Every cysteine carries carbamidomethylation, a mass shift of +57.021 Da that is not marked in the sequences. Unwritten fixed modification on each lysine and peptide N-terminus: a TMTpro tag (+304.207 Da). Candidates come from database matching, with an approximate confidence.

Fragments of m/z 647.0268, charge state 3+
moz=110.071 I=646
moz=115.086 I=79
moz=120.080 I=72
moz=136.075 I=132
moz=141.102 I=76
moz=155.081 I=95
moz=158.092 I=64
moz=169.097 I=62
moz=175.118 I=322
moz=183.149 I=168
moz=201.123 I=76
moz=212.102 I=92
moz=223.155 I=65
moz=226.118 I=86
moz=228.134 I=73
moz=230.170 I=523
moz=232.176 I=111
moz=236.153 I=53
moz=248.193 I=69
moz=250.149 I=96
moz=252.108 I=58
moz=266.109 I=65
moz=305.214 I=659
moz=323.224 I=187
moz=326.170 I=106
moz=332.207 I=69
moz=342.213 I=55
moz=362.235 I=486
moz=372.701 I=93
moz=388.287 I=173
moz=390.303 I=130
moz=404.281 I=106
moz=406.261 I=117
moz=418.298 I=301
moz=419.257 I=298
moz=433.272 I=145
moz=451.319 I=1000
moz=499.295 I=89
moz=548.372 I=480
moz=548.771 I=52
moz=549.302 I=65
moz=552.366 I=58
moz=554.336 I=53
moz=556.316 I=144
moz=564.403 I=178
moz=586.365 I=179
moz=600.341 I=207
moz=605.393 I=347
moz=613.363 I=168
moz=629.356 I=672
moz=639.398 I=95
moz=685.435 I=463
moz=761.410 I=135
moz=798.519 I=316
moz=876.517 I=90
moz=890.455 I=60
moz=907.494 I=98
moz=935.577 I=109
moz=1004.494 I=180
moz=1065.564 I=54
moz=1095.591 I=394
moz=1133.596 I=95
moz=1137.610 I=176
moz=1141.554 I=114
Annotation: 175.12 -> y1 +R; 586.37 -> y5; 685.44 -> y6 +V; 798.52 -> y7 +I; 935.58 -> y8 +H; 433.27 -> b1 +Q; 761.41 -> b4 +DVN; 890.46 -> b5 +E; 1004.49 -> b6 +N; 1141.55 -> b7 +H; 158.09 -> y1-NH3; 342.21 -> y3-NH3; 629.36 -> b3-H2O; 110.07 -> immonium H; 305.21 -> intact tag
Top candidate: QDVNENHIVVQALR (confidence 0.99)
PTMs: only the fixed ones; Calculated mass: 1938.0608 Da; Share of listed intensity explained: 34%; Bond coverage: 8 of 13; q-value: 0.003; Measured neutral mass: 1938.059 Da; Residues the ladder does not order: D2-N4, V10-L13

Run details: Sample from Mus musculus. The sample: material: chondrocytes; extract: total protein (unenriched); fraction: 09. Cleavage enzyme: trypsin. Instrument = Orbitrap Fusion Lumos.